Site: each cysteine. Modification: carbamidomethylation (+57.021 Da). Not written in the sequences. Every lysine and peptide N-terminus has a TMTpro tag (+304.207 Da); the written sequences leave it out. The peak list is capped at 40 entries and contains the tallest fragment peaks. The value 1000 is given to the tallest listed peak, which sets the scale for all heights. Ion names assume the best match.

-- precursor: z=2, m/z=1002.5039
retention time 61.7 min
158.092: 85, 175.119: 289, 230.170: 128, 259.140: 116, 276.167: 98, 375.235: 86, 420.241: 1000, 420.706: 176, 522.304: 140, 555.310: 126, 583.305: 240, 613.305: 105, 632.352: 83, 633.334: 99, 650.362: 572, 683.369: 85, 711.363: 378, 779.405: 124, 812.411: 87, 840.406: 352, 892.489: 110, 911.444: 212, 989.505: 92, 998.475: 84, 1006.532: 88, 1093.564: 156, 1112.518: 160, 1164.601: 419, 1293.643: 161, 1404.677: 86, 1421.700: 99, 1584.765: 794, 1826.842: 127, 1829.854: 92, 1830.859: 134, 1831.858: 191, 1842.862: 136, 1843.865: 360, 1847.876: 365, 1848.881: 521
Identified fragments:
* 158.092 = y1-NH3+
* 175.119 = y1+
* 259.140 = y2-NH3+
* 276.167 = y2+
* 375.235 = y3+
* 420.241 = b1+
* 522.304 = y4+
* 555.310 = a2+
* 583.305 = b2+
* 632.352 = y5-H2O+
* 633.334 = y5-NH3+
* 650.362 = y5+
* 683.369 = a3+
* 711.363 = b3+
* 779.405 = y6+
* 812.411 = a4+
* 840.406 = b4+
* 892.489 = y7+
* 911.444 = b5+
* 989.505 = y8-NH3+
* 998.475 = b6+
* 1006.532 = y8+
* 1093.564 = y9+
* 1112.518 = b7+
* 1164.601 = y10+
* 1293.643 = y11+
* 1404.677 = y12-NH3+
* 1421.700 = y12+
* 1584.765 = y13+
Suggested sequence: DYQEASNLEQFVTR
ID confidence: 99%
Mods: only the fixed ones
Chemical formula: C81[13C]7H135N21[15N]2O30
Error: +0.6 ppm
Intensity explained: 73%
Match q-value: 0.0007
Protein: N-terminal EF-hand calcium-binding protein 1 (Necab1, Q9ESB5)
Protein positions: 120-133
Observed mass: 2002.993 Da

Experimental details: Source species: Rattus norvegicus. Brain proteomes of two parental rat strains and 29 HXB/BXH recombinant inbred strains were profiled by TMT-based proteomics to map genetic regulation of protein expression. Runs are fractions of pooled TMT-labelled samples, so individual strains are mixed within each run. The sample: material: whole brain. The sample was digested using trypsin. Fragmentation by HCD; spectra measured on Orbitrap Fusion.